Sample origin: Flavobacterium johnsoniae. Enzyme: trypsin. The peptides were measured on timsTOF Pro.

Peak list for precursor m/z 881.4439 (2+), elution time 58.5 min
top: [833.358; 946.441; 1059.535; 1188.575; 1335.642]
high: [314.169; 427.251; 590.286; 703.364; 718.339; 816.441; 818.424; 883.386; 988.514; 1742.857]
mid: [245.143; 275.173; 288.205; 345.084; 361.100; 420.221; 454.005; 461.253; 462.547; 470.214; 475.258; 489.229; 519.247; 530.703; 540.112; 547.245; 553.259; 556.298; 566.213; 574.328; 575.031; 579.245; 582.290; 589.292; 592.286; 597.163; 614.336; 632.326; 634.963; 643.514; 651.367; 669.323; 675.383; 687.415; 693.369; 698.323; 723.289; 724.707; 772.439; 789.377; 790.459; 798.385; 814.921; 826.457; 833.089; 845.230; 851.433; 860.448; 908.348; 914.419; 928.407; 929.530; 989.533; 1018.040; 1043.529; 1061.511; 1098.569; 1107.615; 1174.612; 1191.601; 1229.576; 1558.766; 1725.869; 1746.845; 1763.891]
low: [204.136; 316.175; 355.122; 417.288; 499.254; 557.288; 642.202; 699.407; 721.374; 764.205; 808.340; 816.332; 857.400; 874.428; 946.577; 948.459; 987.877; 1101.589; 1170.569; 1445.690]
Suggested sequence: ALELFELIDENEAAGK
Match confidence: near certain, 99%
Molecular formula: C78H124N18O28; Theoretical neutral mass: 1760.8832 Da; Explained intensity: 50%; Bonds covered: 12 of 15; Protein match: Ferritin (SAMN05444388_109126, A0A1M5S586); Location: 146-161; Taxon: Flavobacterium johnsoniae; Order not shown by the fragments: A1-L2, E12-A13, G15-K16
Interpreted peaks:
mz,ion
204.136,y2
275.173,y3
314.169,b3
427.251,b4
475.258,y5
519.247,ELFE internal
574.328,b5
589.292,y6
703.364,b6
718.339,y7
789.377,y14(2+)
816.332,y8-17
816.441,b7
833.358,y8
929.530,b8
946.441,y9
1059.535,y10
1170.569,y11-18
1188.575,y11
1335.642,y12
1558.766,b14